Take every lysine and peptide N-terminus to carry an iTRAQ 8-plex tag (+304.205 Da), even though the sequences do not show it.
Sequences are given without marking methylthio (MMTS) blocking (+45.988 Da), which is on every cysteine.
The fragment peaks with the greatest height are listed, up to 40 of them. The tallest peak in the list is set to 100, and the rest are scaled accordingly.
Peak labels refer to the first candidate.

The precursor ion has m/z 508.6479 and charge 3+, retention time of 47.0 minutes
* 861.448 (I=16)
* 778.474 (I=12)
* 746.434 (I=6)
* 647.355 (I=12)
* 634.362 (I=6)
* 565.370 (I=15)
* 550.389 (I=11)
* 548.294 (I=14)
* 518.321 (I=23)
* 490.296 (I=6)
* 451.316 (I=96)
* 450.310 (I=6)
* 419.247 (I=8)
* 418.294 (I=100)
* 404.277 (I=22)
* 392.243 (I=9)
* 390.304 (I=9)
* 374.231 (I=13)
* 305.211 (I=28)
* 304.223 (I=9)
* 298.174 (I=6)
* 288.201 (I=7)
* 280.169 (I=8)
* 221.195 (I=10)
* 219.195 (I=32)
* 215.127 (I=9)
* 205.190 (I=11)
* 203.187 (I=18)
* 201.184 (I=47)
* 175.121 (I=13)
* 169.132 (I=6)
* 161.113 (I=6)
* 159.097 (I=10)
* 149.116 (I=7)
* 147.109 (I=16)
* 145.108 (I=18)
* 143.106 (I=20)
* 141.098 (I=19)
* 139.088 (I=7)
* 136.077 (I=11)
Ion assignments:
451.316	y1 +K
550.389	y2 +V
404.277	b1 +V
518.321	b2 +N
746.434	b4 +ID
861.448	b5 +D
305.211	intact tag
Potential peptides:
1. VNIDDLVK	secure
PTMs: only the fixed ones
Chemical formula: C54[13C]14H118N16[15N]2O20
Theoretical neutral mass: 1522.9180 Da
Mass error: +2.5 ppm
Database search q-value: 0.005

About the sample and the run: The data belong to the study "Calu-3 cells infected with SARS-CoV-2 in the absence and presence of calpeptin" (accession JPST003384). The origin of the sample is Homo sapiens. Sample conditions: strain: Calu-3; material: cells. Protease: trypsin. Note that the instrument was TripleTOF 5600.